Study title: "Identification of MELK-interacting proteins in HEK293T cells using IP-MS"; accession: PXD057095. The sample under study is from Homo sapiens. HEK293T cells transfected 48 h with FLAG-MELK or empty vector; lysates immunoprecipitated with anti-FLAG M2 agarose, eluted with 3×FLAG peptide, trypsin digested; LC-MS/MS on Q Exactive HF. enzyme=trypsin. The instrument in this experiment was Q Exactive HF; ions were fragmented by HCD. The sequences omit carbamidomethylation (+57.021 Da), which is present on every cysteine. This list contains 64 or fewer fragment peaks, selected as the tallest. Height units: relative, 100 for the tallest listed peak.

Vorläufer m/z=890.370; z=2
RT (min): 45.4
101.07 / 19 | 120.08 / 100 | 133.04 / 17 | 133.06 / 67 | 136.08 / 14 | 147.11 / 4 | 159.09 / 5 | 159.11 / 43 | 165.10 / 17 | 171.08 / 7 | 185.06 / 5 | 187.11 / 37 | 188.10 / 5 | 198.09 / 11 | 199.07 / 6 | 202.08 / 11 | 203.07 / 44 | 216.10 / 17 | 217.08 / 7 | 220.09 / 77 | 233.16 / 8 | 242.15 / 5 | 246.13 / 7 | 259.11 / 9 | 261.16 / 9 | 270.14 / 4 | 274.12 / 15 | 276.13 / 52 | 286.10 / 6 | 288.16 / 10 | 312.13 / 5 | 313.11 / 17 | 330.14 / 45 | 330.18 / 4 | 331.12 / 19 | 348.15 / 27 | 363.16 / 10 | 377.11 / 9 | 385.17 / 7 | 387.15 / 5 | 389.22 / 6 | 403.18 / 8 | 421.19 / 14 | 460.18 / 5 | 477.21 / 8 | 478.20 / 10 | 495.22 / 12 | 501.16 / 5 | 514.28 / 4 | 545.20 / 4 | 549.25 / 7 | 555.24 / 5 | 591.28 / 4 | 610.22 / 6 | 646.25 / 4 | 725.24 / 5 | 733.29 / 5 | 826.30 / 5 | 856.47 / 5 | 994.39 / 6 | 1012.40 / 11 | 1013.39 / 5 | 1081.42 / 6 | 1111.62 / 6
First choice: SVTDCTSNFCLFQSN, near certain, 99%
Calculated monoisotopic mass: 1778.7240 Da; Explained intensity: 83%; Cleavages seen: 8 of 14; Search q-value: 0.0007; Taxon: Bos taurus; Observed mass: 1778.725 Da; Cleavage: one end was not made by the enzyme
Marked peaks: 133.06 [y1 +N], 220.09 [y2 +S], 348.15 [y3 +Q], 495.22 [y4 +F], 187.11 [b2 +SV], 288.16 [b3 +T], 403.18 [b4 +D], 1012.40 [b9], 202.08 [y2-H2O], 203.07 [y2-NH3], 330.14 [y3-H2O], 331.12 [y3-NH3], 477.21 [y4-H2O], 478.20 [y4-NH3], 591.28 [y5-NH3], 270.14 [b3-H2O], 385.17 [b4-H2O], 545.20 [b5-H2O], 646.25 [b6-H2O], 994.39 [b9-H2O], 159.11 [a2], 188.10 [internal QS-CO], 198.09 [internal QS-H2O], 199.07 [internal TD-H2O], 216.10 [internal QS], 217.08 [internal TD], 233.16 [internal LF-CO], 246.13 [internal CL-CO], 261.16 [internal LF], 274.12 [internal CL], 276.13 [internal FQ], 363.16 [internal FQS], 377.11 [internal TDC], 389.22 [internal LFQ], 421.19 [internal FCL], 549.25 [internal CLFQ], 101.07 [Imm-Q], 120.08 [Imm-F], 133.04 [Imm-C(cam)]